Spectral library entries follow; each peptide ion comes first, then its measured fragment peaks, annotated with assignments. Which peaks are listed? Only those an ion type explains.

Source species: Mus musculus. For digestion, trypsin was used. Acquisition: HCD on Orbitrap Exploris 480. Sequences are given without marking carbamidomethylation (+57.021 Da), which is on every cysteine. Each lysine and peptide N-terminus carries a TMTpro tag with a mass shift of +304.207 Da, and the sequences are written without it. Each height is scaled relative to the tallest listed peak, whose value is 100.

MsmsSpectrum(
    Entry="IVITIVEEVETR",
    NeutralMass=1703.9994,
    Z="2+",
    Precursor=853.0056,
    peak_list=[(1287.714, 100, "y11"), (418.298, 85, "b1"), (276.166, 84, "y2"), (175.119, 58, "y1"), (390.304, 53, "a1"), (305.215, 46, "intact tag"), (1188.644, 42, "y10"), (517.367, 36, "b2"), (731.499, 33, "b4"), (504.279, 31, "y4"), (1075.563, 26, "y9"), (630.452, 25, "b3"), (633.318, 25, "y5"), (844.582, 23, "b5"), (974.519, 20, "y8"), (158.092, 15, "y1-NH3"), (102.055, 15, "Imm-E"), (1201.739, 15, "b8"), (762.361, 14, "y6"), (358.160, 14, "internal VEE"), (826.572, 14, "b5-H2O"), (861.434, 14, "y7"), (314.207, 12, "internal VIT")]
)
Conf.: 99%

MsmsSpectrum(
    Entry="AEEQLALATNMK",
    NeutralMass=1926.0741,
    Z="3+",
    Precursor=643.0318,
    peak_list=[(762.395, 100, "b4"), (451.320, 31, "y1"), (946.516, 26, "b6"), (505.294, 25, "b2"), (634.336, 24, "b3"), (582.360, 18, "y2"), (875.479, 18, "b5"), (797.451, 13, "y4"), (696.403, 12, "y3"), (376.251, 11, "b1"), (101.071, 8, "Imm-Q"), (102.055, 7, "Imm-E"), (868.487, 7, "y5"), (185.128, 6, "internal LA"), (734.400, 5, "a4"), (305.214, 5, "intact tag"), (157.134, 5, "internal LA-CO"), (679.376, 4, "y3-NH3"), (240.098, 3, "internal EQ-H2O"), (744.384, 3, "b4-H2O"), (258.108, 3, "internal EQ"), (850.475, 3, "y5-H2O"), (780.424, 3, "y4-NH3"), (1059.599, 3, "b7"), (847.485, 3, "a5"), (981.572, 3, "y6"), (851.462, 3, "y5-NH3"), (216.098, 2, "internal TN"), (606.342, 2, "a3"), (173.092, 2, "internal AT"), (918.520, 2, "a6"), (348.257, 2, "a1"), (964.546, 2, "y6-NH3"), (616.328, 2, "b3-H2O"), (858.452, 1, "b5-NH3"), (269.124, 1, "internal ATN-H2O"), (104.053, 1, "Imm-M"), (779.441, 1, "y4-H2O"), (287.135, 1, "internal ATN"), (929.491, 1, "b6-NH3"), (155.082, 1, "internal AT-H2O"), (963.561, 1, "y6-H2O"), (369.140, 1, "internal EEQ-H2O"), (387.151, 1, "internal EEQ")]
)
Conf.: 99%